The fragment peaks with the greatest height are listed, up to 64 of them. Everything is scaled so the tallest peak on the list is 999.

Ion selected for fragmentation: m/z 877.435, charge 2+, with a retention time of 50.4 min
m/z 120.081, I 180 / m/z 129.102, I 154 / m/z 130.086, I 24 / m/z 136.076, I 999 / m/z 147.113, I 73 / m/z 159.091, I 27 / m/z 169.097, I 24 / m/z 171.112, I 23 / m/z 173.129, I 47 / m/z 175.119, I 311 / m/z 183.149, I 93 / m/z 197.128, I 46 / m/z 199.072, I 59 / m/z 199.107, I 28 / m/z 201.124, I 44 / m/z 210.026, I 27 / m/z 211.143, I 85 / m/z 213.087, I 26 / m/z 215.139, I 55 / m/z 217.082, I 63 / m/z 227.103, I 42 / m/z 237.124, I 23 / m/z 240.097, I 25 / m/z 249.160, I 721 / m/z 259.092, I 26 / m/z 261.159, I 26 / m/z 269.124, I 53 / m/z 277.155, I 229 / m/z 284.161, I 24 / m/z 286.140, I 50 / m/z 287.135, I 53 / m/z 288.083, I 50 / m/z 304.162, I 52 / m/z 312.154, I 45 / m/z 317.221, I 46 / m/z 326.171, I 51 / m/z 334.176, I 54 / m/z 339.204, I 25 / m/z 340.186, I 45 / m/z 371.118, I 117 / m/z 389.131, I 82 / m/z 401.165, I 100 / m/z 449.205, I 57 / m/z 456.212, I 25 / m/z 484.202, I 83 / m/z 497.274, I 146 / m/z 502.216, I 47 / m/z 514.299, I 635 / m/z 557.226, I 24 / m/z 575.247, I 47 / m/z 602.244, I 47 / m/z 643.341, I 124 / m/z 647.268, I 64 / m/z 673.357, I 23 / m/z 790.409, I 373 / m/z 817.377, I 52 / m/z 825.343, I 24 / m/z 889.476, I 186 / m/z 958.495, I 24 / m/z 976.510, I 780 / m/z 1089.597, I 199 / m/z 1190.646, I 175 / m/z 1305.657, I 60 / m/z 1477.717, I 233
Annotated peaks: y1 175.119; y2 304.162; y4 514.299; y5 643.341; y6 790.409; y7 889.476; y8 976.510; y9 1089.597; y10 1190.646; y13 1477.717; b2 277.155; b3 334.176; b4 449.205; y2-NH3 287.135; y4-NH3 497.274; y8-H2O 958.495; b6-H2O 647.268; a2 249.160; int. LG 171.112; int. IS-CO 173.129; int. PI-CO 183.149; int. TI-H2O 197.128; int. DT-H2O 199.072; int. EP-CO 199.107; int. IS 201.124; int. PI 211.143; int. TI 215.139; int. DT 217.082; int. EP 227.103; int. LGD 286.140; int. GDD 288.083; int. EPI 340.186; int. GDDT 389.131; int. LGDD 401.165; imm. F 120.081; imm. Y 136.076
Putative IDs:
- YLGDDTISVFEPIER: 0.99
Modified residues: none | Chemical formula: C79H120N18O27 | Theoretical neutral mass: 1752.8570 Da | Explained intensity: 84% | Backbone bonds with an ion: 12 of 14

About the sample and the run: The sample originates from Homo sapiens. The sample: material: ejaculated spermatozoa. Fragmented by HCD.